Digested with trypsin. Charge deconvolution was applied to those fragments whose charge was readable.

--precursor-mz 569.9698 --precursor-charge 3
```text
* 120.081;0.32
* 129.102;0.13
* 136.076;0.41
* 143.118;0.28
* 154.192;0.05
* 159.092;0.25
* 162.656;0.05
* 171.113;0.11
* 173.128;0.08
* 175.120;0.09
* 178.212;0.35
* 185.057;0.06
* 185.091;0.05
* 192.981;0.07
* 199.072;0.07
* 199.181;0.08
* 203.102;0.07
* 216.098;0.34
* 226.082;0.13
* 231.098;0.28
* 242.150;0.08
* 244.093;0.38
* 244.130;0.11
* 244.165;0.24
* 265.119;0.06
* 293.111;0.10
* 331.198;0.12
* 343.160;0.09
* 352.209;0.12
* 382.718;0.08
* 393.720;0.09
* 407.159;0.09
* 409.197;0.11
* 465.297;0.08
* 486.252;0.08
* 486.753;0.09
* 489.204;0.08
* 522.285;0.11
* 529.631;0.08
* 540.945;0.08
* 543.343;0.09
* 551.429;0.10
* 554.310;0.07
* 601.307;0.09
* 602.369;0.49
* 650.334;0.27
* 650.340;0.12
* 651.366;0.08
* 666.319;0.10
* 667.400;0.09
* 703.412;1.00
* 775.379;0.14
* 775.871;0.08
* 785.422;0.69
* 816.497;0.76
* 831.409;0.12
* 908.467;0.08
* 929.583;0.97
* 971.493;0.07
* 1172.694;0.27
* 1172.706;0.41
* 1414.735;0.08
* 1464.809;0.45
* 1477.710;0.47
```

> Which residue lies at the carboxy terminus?
Arginine (R)

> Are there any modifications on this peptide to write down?
No, none to report.

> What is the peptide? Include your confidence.
NEYESGVLLTGELKR
Assignment confidence: 0.99

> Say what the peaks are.
y6: 703.412
y8: 929.583
y7: 816.497
y5: 602.369
y13: 1464.809
Imm-Y: 136.076
y11: 1172.706
b2: 244.093
a2: 216.098
b2-H2O: 226.082
y6^2: 352.209
internal SGV: 244.130
b3: 407.159
y1: 175.120
y10^2: 543.343
y8^2: 465.297

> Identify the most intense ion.
At m/z 703.412: y6, corresponding to the last 6 residues (TGELKR), charge 1+.

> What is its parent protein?
Tryptophan--tRNA ligase, cytoplasmic (LOC113498613, A0A7E5W1V2, Trichoplusia ni), residues 353 to 367.

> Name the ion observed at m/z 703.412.
The ion observed at m/z 703.412 is y6. It represents the last 6 residues (TGELKR), charge 1+.